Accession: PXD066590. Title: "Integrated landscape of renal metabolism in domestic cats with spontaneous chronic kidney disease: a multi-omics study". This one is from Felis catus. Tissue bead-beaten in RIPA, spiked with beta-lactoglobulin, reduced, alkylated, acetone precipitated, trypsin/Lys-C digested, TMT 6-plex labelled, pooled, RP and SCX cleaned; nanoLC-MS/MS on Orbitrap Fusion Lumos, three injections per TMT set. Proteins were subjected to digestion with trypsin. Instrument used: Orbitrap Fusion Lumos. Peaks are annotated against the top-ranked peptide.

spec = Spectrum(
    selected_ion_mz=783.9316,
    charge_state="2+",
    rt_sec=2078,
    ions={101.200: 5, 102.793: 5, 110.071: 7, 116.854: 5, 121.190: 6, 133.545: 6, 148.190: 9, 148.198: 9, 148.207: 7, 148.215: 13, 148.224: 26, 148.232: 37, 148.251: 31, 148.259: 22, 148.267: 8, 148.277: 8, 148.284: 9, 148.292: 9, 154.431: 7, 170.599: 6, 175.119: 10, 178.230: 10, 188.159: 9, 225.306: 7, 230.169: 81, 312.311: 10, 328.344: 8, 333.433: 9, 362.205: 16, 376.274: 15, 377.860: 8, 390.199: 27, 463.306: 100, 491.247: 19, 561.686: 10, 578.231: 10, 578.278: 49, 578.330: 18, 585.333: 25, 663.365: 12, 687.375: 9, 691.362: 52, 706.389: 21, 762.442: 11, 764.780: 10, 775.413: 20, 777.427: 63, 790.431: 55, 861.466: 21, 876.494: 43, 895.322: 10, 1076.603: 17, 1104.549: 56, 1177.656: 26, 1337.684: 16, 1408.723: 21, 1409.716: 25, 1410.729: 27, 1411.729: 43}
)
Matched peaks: 376.27 y1, 463.31 y2, 578.33 y3, 706.39 y4, 777.43 y5, 876.49 y6, 1076.60 y8, 1177.66 y9, 390.20 b1, 491.25 b2, 578.28 b3, 691.36 b4, 790.43 b5, 861.47 b6, 1104.55 b8, 362.21 a1, 663.37 a4, 775.41 precursor-NH3++, 230.17 tag ion
Plausible peptides:
- [TMT6plex]-C[Carbamidomethyl]TSIVAQDSK[TMT6plex]: 99%
Mods: a TMT 6/10/11-plex tag on the N-terminus, carbamidomethylation on C1 and a TMT 6/10/11-plex tag on K10
Calculated mass: 1565.8489 Da
Error: -0.2 ppm
Protein: N-acylethanolamine-hydrolyzing acid amidase (NAAA, A0ABI7X3X2)
Residues: 125-134
Taxon: Felis catus
Neutral mass: 1565.849 Da